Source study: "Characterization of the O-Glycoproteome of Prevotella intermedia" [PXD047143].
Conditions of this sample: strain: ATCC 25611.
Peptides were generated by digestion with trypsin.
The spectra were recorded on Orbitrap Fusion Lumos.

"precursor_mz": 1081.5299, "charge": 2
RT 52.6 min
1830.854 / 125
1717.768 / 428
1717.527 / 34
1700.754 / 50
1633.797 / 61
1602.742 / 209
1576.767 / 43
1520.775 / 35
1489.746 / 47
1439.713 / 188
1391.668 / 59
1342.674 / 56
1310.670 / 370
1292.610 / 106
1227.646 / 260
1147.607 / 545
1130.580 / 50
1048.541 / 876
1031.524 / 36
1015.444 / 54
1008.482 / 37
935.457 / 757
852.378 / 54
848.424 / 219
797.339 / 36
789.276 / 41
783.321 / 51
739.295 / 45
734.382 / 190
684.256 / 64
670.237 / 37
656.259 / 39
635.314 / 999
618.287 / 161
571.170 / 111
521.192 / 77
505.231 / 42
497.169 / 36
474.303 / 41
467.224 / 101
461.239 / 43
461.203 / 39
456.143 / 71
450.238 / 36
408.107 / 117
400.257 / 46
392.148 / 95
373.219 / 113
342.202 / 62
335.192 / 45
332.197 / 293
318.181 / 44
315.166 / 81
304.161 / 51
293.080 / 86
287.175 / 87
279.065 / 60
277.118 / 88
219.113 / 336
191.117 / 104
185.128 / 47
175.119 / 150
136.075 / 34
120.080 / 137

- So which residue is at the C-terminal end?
  R, arginine.

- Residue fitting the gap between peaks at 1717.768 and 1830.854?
  The gap is 113.086, which matches leucine or isoleucine (L/I), residue mass 113.084.

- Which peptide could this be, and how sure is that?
  1) FALLDM[+31.9898]EYVLSNVPAYER: 90%

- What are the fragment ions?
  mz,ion
175.119,y1
304.161,y2
467.224,y3
635.314,y5
734.382,y6
848.424,y7
935.457,y8
1048.541,y9
1147.607,y10
1310.670,y11
1439.713,y12
1602.742,y13
1717.768,y14
1830.854,y15
219.113,b2
332.197,b3
852.378,b7
1015.444,b8
618.287,y5-17
1130.580,y10-17
1700.754,y14-17
191.117,a2
185.128,int. AL
279.065,int. DM[+31.9898]
293.080,int. M[+31.9898]E
315.166,int. LSN
342.202,int. LLD
392.148,int. LDM[+31.9898]
408.107,int. DM[+31.9898]E
456.143,int. M[+31.9898]EY
461.203,int. PAYE
505.231,int. LLDM[+31.9898]
521.192,int. LDM[+31.9898]E
571.170,int. DM[+31.9898]EY
120.080,imm(F)
136.075,imm(Y)

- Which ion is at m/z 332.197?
  m/z 332.197 is identified as b3, representing the first 3 residues (FAL), charge 1+.

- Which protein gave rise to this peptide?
  Outer membrane protein H (PI172_0086, A0AAD1BFQ7), residues 24 to 41 (shared; other genes: 4).

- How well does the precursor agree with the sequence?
  That is an error of +2.4 ppm, since the calculated m/z is 1081.5274.

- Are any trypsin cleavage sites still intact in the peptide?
  Zero.